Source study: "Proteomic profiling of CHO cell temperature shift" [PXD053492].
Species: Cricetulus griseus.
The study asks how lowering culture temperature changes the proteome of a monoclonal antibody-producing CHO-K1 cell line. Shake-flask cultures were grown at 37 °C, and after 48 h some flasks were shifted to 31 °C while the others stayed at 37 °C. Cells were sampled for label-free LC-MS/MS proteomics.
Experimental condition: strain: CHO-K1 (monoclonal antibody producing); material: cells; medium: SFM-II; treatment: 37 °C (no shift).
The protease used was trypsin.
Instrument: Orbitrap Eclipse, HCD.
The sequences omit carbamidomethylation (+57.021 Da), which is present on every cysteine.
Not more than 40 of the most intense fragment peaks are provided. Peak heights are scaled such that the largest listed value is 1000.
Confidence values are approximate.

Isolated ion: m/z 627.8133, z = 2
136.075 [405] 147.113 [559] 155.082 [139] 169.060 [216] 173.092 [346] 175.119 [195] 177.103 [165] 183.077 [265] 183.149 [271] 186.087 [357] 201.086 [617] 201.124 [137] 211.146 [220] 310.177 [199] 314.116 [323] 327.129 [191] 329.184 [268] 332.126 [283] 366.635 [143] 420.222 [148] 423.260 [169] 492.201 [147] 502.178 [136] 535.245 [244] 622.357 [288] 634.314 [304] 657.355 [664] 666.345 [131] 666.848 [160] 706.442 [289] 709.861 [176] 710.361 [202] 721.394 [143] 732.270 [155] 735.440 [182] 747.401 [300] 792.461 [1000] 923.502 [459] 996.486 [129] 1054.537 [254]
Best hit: EAMMGLAQLYK
Confidence: 0.70
Next best: EAMMGLAQIYK - 0.30
Assigned peaks under the best match:
136.075 [405](Imm-Y) 147.113 [559](y(1)) 155.082 [139](?) 169.060 [216](?) 173.092 [346](a(2)) 175.119 [195](?) 177.103 [165](?) 183.077 [265](b(2)-H2O) 183.149 [271](?) 186.087 [357](?) 201.086 [617](b(2)) 201.124 [137](?) 211.146 [220](?) 310.177 [199](y(2)) 314.116 [323](b(3)-H2O) 327.129 [191](?) 329.184 [268](?) 332.126 [283](b(3)) 366.635 [143](?) 420.222 [148](?) 423.260 [169](y(3)) 492.201 [147](?) 502.178 [136](b(5)-H2O) 535.245 [244](?) 622.357 [288](y(5)) 634.314 [304](?) 657.355 [664](?) 666.345 [131](?) 666.848 [160](?) 706.442 [289](?) 709.861 [176](?) 710.361 [202](?) 721.394 [143](?) 732.270 [155](?) 735.440 [182](y(6)) 747.401 [300](?) 792.461 [1000](y(7)) 923.502 [459](y(8)) 996.486 [129](?) 1054.537 [254](y(9))